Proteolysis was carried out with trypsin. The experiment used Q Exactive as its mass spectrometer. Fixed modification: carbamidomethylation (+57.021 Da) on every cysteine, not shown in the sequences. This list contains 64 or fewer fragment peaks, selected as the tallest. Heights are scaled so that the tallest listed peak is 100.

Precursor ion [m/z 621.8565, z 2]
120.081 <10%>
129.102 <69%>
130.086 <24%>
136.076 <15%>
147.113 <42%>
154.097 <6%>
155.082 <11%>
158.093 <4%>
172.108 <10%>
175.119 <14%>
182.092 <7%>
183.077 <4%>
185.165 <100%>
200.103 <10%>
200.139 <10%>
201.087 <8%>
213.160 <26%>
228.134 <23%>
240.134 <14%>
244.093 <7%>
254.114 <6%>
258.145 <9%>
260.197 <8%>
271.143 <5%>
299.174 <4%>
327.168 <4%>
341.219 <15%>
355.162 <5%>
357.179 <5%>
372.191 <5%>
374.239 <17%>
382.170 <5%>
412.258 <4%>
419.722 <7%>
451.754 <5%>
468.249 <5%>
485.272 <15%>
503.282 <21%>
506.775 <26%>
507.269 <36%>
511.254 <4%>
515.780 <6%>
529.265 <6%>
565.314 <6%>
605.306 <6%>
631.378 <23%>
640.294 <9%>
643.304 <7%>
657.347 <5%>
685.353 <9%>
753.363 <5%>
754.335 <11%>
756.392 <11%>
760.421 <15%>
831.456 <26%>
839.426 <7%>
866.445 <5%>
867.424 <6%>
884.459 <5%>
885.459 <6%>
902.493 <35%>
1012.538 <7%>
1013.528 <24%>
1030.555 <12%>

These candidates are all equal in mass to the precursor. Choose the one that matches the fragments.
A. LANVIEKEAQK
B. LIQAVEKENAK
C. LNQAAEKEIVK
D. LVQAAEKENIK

LVQAAEKENIK, listed as D. Matched b and y ions stand at 3 for A, 2 for B, 4 for C and 15 for D.

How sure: almost certain
Ion assignments: 129.102 = y1-H2O; 130.086 = y1-NH3; 147.113 = y1; 172.108 = internal-QA-CO; 183.077 = internal-AE-H2O; 185.165 = a2; 200.103 = internal-QA; 200.139 = internal-VQ-CO; 201.087 = internal-AE; 213.160 = b2; 228.134 = internal-VQ; 240.134 = internal-EK-H2O; 244.093 = internal-EN; 258.145 = internal-EK; 260.197 = y2; 271.143 = internal-QAA; 299.174 = internal-VQA; 341.219 = b3; 357.179 = internal-ENI; 372.191 = internal-KEN; 374.239 = y3; 412.258 = b4; 451.754 = y8 2+; 485.272 = y4-H2O; 503.282 = y4; 506.775 = y9-H2O 2+; 507.269 = y9-NH3 2+; 515.780 = y9 2+; 565.314 = y10 2+; 631.378 = y5; 760.421 = y6; 831.456 = y7; 885.459 = y8-NH3; 902.493 = y8; 1012.538 = y9-H2O; 1013.528 = y9-NH3; 1030.555 = y9